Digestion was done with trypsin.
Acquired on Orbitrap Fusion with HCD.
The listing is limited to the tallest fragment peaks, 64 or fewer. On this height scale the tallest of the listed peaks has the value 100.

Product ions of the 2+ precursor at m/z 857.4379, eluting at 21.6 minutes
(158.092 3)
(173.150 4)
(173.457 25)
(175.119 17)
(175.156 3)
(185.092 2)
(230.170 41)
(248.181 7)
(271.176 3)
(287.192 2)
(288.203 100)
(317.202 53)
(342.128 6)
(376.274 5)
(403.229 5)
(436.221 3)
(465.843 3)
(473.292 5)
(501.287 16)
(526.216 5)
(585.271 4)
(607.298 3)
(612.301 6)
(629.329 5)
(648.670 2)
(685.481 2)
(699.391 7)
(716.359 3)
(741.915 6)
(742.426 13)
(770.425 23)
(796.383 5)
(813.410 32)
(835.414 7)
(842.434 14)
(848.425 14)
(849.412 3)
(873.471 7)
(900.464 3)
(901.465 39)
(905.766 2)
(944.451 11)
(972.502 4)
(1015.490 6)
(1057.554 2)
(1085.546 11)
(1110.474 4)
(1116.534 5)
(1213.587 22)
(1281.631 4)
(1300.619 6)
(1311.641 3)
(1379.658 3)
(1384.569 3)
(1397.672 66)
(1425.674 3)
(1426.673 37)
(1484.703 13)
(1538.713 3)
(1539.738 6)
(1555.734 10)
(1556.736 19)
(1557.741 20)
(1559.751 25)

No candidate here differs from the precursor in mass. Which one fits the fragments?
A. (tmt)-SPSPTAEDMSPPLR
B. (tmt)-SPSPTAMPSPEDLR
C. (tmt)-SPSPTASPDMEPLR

It is B, (tmt)-SPSPTAMPSPEDLR. Matched b and y ions stand at 15 for A, 21 for B and 15 for C.

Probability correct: 0.99
Ions assigned: 158.09 -> y1-NH3, 175.12 -> y1, 185.09 -> int. PS, 230.17 -> tag ion, 271.18 -> y2-NH3, 288.20 -> y2, 317.20 -> b1, 342.13 -> int. PED, 403.23 -> y3, 473.29 -> a3, 501.29 -> b3, 526.22 -> int. PSPED, 585.27 -> int. PSPTAM, 607.30 -> y11 2+, 612.30 -> y5-NH3, 629.33 -> y5, 699.39 -> b5, 716.36 -> y6, 742.43 -> a6, 770.43 -> b6, 796.38 -> y7-NH3, 813.41 -> y7, 848.43 -> parent-H2O 2+, 873.47 -> a7, 901.47 -> b7, 944.45 -> y8, 1015.49 -> y9, 1057.55 -> a9, 1085.55 -> b9, 1116.53 -> y10, 1213.59 -> y11, 1300.62 -> y12, 1311.64 -> b11, 1379.66 -> y13-H2O, 1397.67 -> y13, 1426.67 -> b12